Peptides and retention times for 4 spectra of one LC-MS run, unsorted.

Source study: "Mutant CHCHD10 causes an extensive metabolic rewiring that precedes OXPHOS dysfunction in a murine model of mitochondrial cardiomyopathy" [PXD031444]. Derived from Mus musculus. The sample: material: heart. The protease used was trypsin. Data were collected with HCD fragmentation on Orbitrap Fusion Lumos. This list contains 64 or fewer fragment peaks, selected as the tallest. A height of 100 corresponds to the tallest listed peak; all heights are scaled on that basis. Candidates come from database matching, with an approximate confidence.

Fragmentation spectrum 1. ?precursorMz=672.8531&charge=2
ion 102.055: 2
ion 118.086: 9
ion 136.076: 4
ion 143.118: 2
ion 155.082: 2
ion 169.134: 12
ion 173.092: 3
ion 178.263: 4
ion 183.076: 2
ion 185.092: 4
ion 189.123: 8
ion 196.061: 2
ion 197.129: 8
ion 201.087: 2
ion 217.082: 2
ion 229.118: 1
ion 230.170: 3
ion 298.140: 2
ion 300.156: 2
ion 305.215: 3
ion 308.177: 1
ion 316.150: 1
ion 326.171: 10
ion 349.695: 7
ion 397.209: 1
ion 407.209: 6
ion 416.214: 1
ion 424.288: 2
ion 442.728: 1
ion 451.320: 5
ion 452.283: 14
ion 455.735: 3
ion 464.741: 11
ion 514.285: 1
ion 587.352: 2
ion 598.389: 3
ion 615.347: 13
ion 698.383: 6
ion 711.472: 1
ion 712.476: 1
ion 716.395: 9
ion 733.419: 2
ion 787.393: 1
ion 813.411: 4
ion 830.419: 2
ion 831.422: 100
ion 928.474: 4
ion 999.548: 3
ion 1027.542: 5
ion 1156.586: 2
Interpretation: [TMTpro]-FYTDPVEAV
ID confidence: almost certain
Annotated peaks:
ion 102.055: 2 [imm(E)]
ion 118.086: 9 [y1]
ion 136.076: 4 [imm(Y)]
ion 143.118: 2 [n/a]
ion 155.082: 2 [n/a]
ion 169.134: 12 [internal PV-CO]
ion 173.092: 3 [internal EA-CO]
ion 178.263: 4 [n/a]
ion 183.076: 2 [internal EA-H2O]
ion 185.092: 4 [n/a]
ion 189.123: 8 [y2]
ion 196.061: 2 [n/a]
ion 197.129: 8 [internal PV]
ion 201.087: 2 [internal EA]
ion 217.082: 2 [internal TD]
ion 229.118: 1 [internal VE]
ion 230.170: 3 [n/a]
ion 298.140: 2 [n/a]
ion 300.156: 2 [y3-H2O]
ion 305.215: 3 [whole tag]
ion 308.177: 1 [n/a]
ion 316.150: 1 [n/a]
ion 326.171: 10 [internal PVE]
ion 349.695: 7 [n/a]
ion 397.209: 1 [internal PVEA]
ion 407.209: 6 [n/a]
ion 416.214: 1 [n/a]
ion 424.288: 2 [a1]
ion 442.728: 1 [n/a]
ion 451.320: 5 [n/a]
ion 452.283: 14 [b1]
ion 455.735: 3 [n/a]
ion 464.741: 11 [n/a]
ion 514.285: 1 [y5]
ion 587.352: 2 [a2]
ion 598.389: 3 [n/a]
ion 615.347: 13 [b2]
ion 698.383: 6 [b3-H2O]
ion 711.472: 1 [n/a]
ion 712.476: 1 [n/a]
ion 716.395: 9 [b3]
ion 733.419: 2 [n/a]
ion 787.393: 1 [n/a]
ion 813.411: 4 [b4-H2O]
ion 830.419: 2 [n/a]
ion 831.422: 100 [b4]
ion 928.474: 4 [b5]
ion 999.548: 3 [a6]
ion 1027.542: 5 [b6]
ion 1156.586: 2 [b7]
Retention time: 75.9 min

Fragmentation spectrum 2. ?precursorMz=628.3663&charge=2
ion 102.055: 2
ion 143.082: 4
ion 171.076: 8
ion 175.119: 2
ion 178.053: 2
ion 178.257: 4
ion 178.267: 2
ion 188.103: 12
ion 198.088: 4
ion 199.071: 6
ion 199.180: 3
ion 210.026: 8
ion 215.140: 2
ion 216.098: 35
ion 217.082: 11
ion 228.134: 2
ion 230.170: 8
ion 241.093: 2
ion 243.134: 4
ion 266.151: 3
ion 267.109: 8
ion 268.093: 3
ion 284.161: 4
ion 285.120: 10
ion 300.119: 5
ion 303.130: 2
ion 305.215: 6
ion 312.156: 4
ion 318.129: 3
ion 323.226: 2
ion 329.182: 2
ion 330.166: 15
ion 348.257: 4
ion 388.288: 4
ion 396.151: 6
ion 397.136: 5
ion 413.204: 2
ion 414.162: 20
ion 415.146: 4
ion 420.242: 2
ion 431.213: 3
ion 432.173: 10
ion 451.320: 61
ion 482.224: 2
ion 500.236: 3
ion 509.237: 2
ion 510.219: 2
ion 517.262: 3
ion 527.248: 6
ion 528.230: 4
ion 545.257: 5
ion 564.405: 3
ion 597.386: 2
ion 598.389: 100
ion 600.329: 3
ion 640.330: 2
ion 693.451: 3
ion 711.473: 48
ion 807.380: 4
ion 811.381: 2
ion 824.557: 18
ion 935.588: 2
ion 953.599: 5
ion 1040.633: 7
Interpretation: NTSELLFK[TMTpro]
ID confidence: almost certain
Annotated peaks:
ion 102.055: 2 [imm(E)]
ion 143.082: 4 [n/a]
ion 171.076: 8 [n/a]
ion 175.119: 2 [n/a]
ion 178.053: 2 [n/a]
ion 178.257: 4 [n/a]
ion 178.267: 2 [n/a]
ion 188.103: 12 [a2]
ion 198.088: 4 [b2-H2O]
ion 199.071: 6 [b2-NH3]
ion 199.180: 3 [n/a]
ion 210.026: 8 [n/a]
ion 215.140: 2 [internal EL-CO]
ion 216.098: 35 [b2]
ion 217.082: 11 [internal SE]
ion 228.134: 2 [n/a]
ion 230.170: 8 [n/a]
ion 241.093: 2 [n/a]
ion 243.134: 4 [internal EL]
ion 266.151: 3 [n/a]
ion 267.109: 8 [n/a]
ion 268.093: 3 [n/a]
ion 284.161: 4 [n/a]
ion 285.120: 10 [b3-H2O]
ion 300.119: 5 [internal TSE-H2O]
ion 303.130: 2 [b3]
ion 305.215: 6 [whole tag]
ion 312.156: 4 [internal SEL-H2O]
ion 318.129: 3 [internal TSE]
ion 323.226: 2 [n/a]
ion 329.182: 2 [n/a]
ion 330.166: 15 [internal SEL]
ion 348.257: 4 [n/a]
ion 388.288: 4 [n/a]
ion 396.151: 6 [n/a]
ion 397.136: 5 [n/a]
ion 413.204: 2 [n/a]
ion 414.162: 20 [b4-H2O]
ion 415.146: 4 [b4-NH3]
ion 420.242: 2 [n/a]
ion 431.213: 3 [internal TSEL]
ion 432.173: 10 [b4]
ion 451.320: 61 [y1]
ion 482.224: 2 [n/a]
ion 500.236: 3 [n/a]
ion 509.237: 2 [n/a]
ion 510.219: 2 [n/a]
ion 517.262: 3 [a5]
ion 527.248: 6 [b5-H2O]
ion 528.230: 4 [b5-NH3]
ion 545.257: 5 [b5]
ion 564.405: 3 [n/a]
ion 597.386: 2 [n/a]
ion 598.389: 100 [y2]
ion 600.329: 3 [n/a]
ion 640.330: 2 [b6-H2O]
ion 693.451: 3 [n/a]
ion 711.473: 48 [y3]
ion 807.380: 4 [n/a]
ion 811.381: 2 [n/a]
ion 824.557: 18 [y4]
ion 935.588: 2 [y5-H2O]
ion 953.599: 5 [y5]
ion 1040.633: 7 [y6]
Retention time: 54.8 min

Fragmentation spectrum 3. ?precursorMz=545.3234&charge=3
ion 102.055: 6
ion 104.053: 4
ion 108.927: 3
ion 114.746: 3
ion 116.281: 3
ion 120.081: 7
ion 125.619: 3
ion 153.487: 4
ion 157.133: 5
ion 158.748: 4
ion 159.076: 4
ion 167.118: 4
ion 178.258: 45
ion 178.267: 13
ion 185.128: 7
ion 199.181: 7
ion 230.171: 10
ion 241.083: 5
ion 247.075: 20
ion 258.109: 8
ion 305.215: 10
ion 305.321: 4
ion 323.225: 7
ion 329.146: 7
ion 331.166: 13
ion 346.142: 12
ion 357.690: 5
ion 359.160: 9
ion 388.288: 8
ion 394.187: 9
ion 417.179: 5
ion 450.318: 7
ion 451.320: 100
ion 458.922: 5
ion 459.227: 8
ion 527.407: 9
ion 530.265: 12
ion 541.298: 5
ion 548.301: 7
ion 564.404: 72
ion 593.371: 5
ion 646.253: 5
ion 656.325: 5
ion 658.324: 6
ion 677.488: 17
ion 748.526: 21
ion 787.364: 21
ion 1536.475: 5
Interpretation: MDVLAQEVALLK[TMTpro]
ID confidence: almost certain
Annotated peaks:
ion 102.055: 6 [imm(E)]
ion 104.053: 4 [imm(M)]
ion 108.927: 3 [n/a]
ion 114.746: 3 [n/a]
ion 116.281: 3 [n/a]
ion 120.081: 7 [n/a]
ion 125.619: 3 [n/a]
ion 153.487: 4 [n/a]
ion 157.133: 5 [internal LA-CO]
ion 158.748: 4 [n/a]
ion 159.076: 4 [n/a]
ion 167.118: 4 [n/a]
ion 178.258: 45 [n/a]
ion 178.267: 13 [n/a]
ion 185.128: 7 [internal LA]
ion 199.181: 7 [n/a]
ion 230.171: 10 [n/a]
ion 241.083: 5 [n/a]
ion 247.075: 20 [b2]
ion 258.109: 8 [internal QE]
ion 305.215: 10 [whole tag]
ion 305.321: 4 [n/a]
ion 323.225: 7 [n/a]
ion 329.146: 7 [internal AQE]
ion 331.166: 13 [n/a]
ion 346.142: 12 [b3]
ion 357.690: 5 [n/a]
ion 359.160: 9 [n/a]
ion 388.288: 8 [n/a]
ion 394.187: 9 [n/a]
ion 417.179: 5 [n/a]
ion 450.318: 7 [n/a]
ion 451.320: 100 [y1]
ion 458.922: 5 [n/a]
ion 459.227: 8 [b4]
ion 527.407: 9 [n/a]
ion 530.265: 12 [b5]
ion 541.298: 5 [n/a]
ion 548.301: 7 [n/a]
ion 564.404: 72 [y2]
ion 593.371: 5 [n/a]
ion 646.253: 5 [n/a]
ion 656.325: 5 [n/a]
ion 658.324: 6 [b6]
ion 677.488: 17 [y3]
ion 748.526: 21 [y4]
ion 787.364: 21 [b7]
ion 1536.475: 5 [n/a]
Retention time: 89.9 min

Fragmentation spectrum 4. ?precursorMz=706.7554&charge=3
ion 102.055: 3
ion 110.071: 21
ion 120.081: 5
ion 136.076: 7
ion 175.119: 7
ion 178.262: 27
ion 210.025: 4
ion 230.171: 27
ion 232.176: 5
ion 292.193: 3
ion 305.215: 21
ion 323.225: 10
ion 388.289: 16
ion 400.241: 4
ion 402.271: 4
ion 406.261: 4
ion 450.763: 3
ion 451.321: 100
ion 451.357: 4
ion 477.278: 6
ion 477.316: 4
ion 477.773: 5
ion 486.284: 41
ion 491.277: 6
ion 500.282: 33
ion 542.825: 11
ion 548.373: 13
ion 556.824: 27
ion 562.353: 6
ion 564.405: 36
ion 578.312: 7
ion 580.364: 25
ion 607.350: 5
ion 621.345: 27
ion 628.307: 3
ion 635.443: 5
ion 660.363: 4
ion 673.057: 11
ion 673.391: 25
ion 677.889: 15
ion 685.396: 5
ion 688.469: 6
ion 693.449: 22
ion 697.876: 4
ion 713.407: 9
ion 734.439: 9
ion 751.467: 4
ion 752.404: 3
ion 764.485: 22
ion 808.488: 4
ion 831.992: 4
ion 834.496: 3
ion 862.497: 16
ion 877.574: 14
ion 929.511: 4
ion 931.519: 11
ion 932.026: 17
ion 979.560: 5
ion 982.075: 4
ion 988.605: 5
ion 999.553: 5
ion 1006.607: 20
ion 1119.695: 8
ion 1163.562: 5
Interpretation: ATEK[TMTpro]QHIELALEK[TMTpro]
ID confidence: almost certain
Annotated peaks:
ion 102.055: 3 [imm(E)]
ion 110.071: 21 [imm(H)]
ion 120.081: 5 [n/a]
ion 136.076: 7 [n/a]
ion 175.119: 7 [n/a]
ion 178.262: 27 [n/a]
ion 210.025: 4 [n/a]
ion 230.171: 27 [n/a]
ion 232.176: 5 [n/a]
ion 292.193: 3 [n/a]
ion 305.215: 21 [whole tag]
ion 323.225: 10 [n/a]
ion 388.289: 16 [n/a]
ion 400.241: 4 [n/a]
ion 402.271: 4 [n/a]
ion 406.261: 4 [n/a]
ion 450.763: 3 [n/a]
ion 451.321: 100 [y1]
ion 451.357: 4 [n/a]
ion 477.278: 6 [n/a]
ion 477.316: 4 [n/a]
ion 477.773: 5 [n/a]
ion 486.284: 41 [n/a]
ion 491.277: 6 [b6-H2O^2]
ion 500.282: 33 [b6^2]
ion 542.825: 11 [n/a]
ion 548.373: 13 [n/a]
ion 556.824: 27 [b7^2]
ion 562.353: 6 [y2-H2O]
ion 564.405: 36 [n/a]
ion 578.312: 7 [n/a]
ion 580.364: 25 [y2]
ion 607.350: 5 [n/a]
ion 621.345: 27 [b8^2]
ion 628.307: 3 [n/a]
ion 635.443: 5 [n/a]
ion 660.363: 4 [n/a]
ion 673.057: 11 [n/a]
ion 673.391: 25 [n/a]
ion 677.889: 15 [b9^2]
ion 685.396: 5 [n/a]
ion 688.469: 6 [n/a]
ion 693.449: 22 [y3]
ion 697.876: 4 [n/a]
ion 713.407: 9 [b10^2]
ion 734.439: 9 [b4]
ion 751.467: 4 [n/a]
ion 752.404: 3 [n/a]
ion 764.485: 22 [y4]
ion 808.488: 4 [n/a]
ion 831.992: 4 [n/a]
ion 834.496: 3 [n/a]
ion 862.497: 16 [b5]
ion 877.574: 14 [y5]
ion 929.511: 4 [n/a]
ion 931.519: 11 [n/a]
ion 932.026: 17 [n/a]
ion 979.560: 5 [n/a]
ion 982.075: 4 [n/a]
ion 988.605: 5 [y6-H2O]
ion 999.553: 5 [b6]
ion 1006.607: 20 [y6]
ion 1119.695: 8 [y7]
ion 1163.562: 5 [n/a]
Retention time: 47.4 min